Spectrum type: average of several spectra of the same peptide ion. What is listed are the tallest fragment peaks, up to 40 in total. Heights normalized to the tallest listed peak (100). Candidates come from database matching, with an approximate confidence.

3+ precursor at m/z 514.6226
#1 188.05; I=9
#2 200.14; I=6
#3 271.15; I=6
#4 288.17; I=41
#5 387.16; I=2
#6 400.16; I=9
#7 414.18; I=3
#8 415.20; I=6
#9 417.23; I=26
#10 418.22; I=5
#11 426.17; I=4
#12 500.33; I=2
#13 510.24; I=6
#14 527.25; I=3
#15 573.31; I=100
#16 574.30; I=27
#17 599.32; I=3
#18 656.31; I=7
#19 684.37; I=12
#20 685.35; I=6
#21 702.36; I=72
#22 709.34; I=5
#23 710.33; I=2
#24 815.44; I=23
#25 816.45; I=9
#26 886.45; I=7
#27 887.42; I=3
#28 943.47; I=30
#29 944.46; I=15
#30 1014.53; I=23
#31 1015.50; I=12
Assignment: DVLSLAGALEGVEIR
Estimated confidence: 99%
Modifications: none
Theoretical neutral mass: 1540.8461 Da
Labelled peaks:
y5	573.31
y6	702.36
y2	288.17
y9	943.47
y5 isotope	574.30
y3	417.23
y7	815.44
y10	1014.53
y9 isotope	944.46
y10 isotope	1015.50
b14++ or y6-H2O	684.37
y7 isotope	816.45
y3-NH3	400.16
y8	886.45
b7	656.31
b5-H2O	510.24
b4	415.20
y2-NH3	271.15
b8-H2O	709.34
y3 isotope	418.22
b6	599.32
y8 isotope	887.42
a5	500.33
b8-H2O isotope	710.33
a4	387.16

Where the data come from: Source species: Zea mays. Which fragmentation method? HCD. Fragment m/z values are accurate only to about 0.5.